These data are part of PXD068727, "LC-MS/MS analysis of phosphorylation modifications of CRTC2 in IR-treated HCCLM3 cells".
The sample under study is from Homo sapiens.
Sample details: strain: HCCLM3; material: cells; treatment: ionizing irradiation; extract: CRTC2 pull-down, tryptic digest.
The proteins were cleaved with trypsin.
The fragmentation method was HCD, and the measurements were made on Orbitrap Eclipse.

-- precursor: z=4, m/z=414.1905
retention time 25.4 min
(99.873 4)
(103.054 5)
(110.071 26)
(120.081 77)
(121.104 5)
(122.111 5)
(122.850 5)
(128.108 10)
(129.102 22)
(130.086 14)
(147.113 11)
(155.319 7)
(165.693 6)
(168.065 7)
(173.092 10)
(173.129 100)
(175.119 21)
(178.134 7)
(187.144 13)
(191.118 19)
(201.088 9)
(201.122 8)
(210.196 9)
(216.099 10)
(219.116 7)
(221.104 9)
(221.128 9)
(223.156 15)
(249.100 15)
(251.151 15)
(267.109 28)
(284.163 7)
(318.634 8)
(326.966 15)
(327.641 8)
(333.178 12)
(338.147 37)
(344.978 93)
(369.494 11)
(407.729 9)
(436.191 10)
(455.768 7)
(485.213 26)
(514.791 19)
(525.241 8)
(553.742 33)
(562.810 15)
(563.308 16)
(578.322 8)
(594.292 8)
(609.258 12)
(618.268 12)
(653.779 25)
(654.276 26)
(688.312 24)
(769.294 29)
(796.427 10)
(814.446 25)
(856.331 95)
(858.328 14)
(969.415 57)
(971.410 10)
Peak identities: a2+ (173.129), y6+ (856.331), imm(F) (120.081), y7+ (969.415), int. AEH (338.147), y8++ (553.742), y5+ (769.294), int. EH (267.109), imm(H) (110.071), y7++ (485.213), y4+ (654.276), y10++ (653.779), y1+ (175.119), int. HI (251.151), int. HI-CO (223.156), int. EH-H2O (249.100), y9++ (618.268), y9-H2O++ (609.258), y8+++ (369.494), y10+++ (436.191), int. AE-CO (173.092), int. AE (201.088), y4-H2O++ (318.634), b2+ (201.122), y4++ (327.641)
Possible identities:
1. TVFAEHISDEC[Cysteinyl]KR, probability 0.90
Mods: cysteinylation on C11
Measured neutral mass: 1652.733 Da